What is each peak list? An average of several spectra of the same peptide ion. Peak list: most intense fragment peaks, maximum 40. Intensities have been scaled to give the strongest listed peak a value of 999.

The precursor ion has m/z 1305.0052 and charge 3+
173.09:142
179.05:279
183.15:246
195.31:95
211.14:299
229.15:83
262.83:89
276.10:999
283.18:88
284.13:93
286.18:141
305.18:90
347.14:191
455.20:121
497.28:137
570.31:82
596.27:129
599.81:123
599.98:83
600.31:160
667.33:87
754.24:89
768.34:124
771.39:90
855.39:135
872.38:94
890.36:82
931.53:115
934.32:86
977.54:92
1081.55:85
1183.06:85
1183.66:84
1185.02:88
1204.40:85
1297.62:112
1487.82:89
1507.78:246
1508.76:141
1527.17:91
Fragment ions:
179.05	y1 +C(+57.02)
276.10	y2 +P
347.14	y3 +A
768.34	y7
855.39	y8 +S
1081.55	y10 +LL
1297.62	y12 +SE
173.09	b2 +TA
286.18	b3 +L
771.39	b7
183.15	int. PL-CO
211.14	int. PL
284.13	int. DAP
Likeliest peptide: TALTQQQGLDAALIDAPLAVDAQTPLSELLSHVGQAPC(+57.02) - 90%
Molecular formula: C169H278N46O58S; Calculated mass: 3911.9939 Da; Matched intensity: 51%; Taxon: Escherichia coli; Order not fixed by the main ion series: T1-A2, T4-Q7, G8-L26, S27-E28, H32-Q35

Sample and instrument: Organism(s): Escherichia coli. Fragmentation was done with HCD.